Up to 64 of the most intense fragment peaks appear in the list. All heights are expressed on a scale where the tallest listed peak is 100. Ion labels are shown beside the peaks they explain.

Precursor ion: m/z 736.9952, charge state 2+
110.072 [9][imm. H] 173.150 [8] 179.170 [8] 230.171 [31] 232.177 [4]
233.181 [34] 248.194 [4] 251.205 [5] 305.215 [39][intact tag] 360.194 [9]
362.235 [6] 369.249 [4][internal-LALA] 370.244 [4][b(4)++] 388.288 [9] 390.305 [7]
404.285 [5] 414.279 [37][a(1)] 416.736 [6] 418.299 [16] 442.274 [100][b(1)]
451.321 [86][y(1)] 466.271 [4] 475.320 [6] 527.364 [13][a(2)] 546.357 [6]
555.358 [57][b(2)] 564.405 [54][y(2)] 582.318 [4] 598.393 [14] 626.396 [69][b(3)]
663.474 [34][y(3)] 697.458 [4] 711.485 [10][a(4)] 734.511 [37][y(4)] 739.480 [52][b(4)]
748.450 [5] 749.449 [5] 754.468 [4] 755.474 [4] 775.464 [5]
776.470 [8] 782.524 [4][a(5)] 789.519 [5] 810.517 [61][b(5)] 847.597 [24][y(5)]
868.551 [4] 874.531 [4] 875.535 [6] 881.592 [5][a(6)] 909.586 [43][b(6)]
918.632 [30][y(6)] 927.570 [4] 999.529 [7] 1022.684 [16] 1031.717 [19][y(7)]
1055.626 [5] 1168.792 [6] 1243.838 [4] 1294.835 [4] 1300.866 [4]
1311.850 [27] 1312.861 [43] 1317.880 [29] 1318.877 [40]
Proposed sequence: [TMTpro]-HLALAVLK[TMTpro] (99%)
Mods: a TMTpro tag on the N-terminus and a TMTpro tag on K8
Molecular formula: C57[13C]14H123N13[15N]4O15
Theoretical neutral mass: 1471.9736 Da
Precursor error: +1.5 ppm
Matched intensity: 65%
Backbone bonds with an ion: 7 of 7
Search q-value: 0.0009
Protein: Dedicator of cytokinesis protein 10 (DOCK10, Q96BY6)
Protein positions: 1173-1180
Taxon: Homo sapiens
Order taken from the database: none

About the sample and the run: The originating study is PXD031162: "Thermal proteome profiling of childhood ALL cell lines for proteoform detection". Species: Homo sapiens. Thermal proteome profiling of 20 childhood B cell precursor acute lymphoblastic leukemia cell lines was used to detect functional proteoform groups from peptide melting curves and to link proteoform thermal stability to drug sensitivity. Each TMTpro 16-plex set combines eight heating temperatures (41–63 °C) of two cell lines and was deeply fractionated by HiRIEF before LC-MS/MS. Sample details: material: cells; health: childhood B cell precursor acute lymphoblastic leukemia; extract: soluble protein after heat treatment; fraction: 56. Proteins were subjected to digestion with trypsin. For these measurements the instrument was Q Exactive HF and fragmentation was done by HCD.